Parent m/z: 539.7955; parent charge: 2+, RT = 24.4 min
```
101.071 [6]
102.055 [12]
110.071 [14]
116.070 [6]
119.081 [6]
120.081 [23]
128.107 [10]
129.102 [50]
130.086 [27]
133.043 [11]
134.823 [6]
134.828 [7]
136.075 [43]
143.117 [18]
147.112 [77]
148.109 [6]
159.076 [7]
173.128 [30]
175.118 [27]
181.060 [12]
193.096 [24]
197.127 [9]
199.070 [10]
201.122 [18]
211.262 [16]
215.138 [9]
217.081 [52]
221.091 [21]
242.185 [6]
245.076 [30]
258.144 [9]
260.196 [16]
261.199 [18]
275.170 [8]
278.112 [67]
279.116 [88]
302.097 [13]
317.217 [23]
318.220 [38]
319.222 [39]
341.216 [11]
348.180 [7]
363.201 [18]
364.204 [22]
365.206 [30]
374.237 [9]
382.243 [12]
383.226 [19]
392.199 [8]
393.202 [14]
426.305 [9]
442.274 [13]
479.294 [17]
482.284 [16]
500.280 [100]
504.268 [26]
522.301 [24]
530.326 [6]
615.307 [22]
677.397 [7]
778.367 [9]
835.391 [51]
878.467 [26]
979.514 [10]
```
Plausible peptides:
1. VTGGSFGVVQK (almost certain, 99%)
Calculated mass: 1077.5819 Da | Mass error: -5.0 ppm | Backbone bonds with an ion: 8 of 10 | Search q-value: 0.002 | Source protein: Uncharacterized protein LOC116300887 (LOC116300887, A0A6P8IGA9) | Protein positions: 338-348 | Neutral mass: 1077.576 Da | Order taken from the database: G4-S5, G7-V8
Labelled peaks: 101.071 = imm(Q) | 120.081 = imm(F) | 129.102 = y1-H2O | 130.086 = y1-NH3 | 147.112 = y1 | 173.128 = a2 | 201.122 = b2 | 258.144 = b3 | 275.170 = y2 | 374.237 = y3 | 530.326 = y5 | 677.397 = y6 | 878.467 = y9 | 979.514 = y10
Further peaks fit a co-eluting peptide: DEGYDPVER (2+), giving 175.118 = y1 | 245.076 = b2 | 302.097 = b3 | 500.280 = y4 | 615.307 = y5 | 778.367 = y6 | 835.391 = y7

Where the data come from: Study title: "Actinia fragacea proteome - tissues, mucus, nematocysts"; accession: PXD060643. Biological source: Actinia fragacea. Enzyme: trypsin. Spectra from Q Exactive HF, fragmentation method HCD.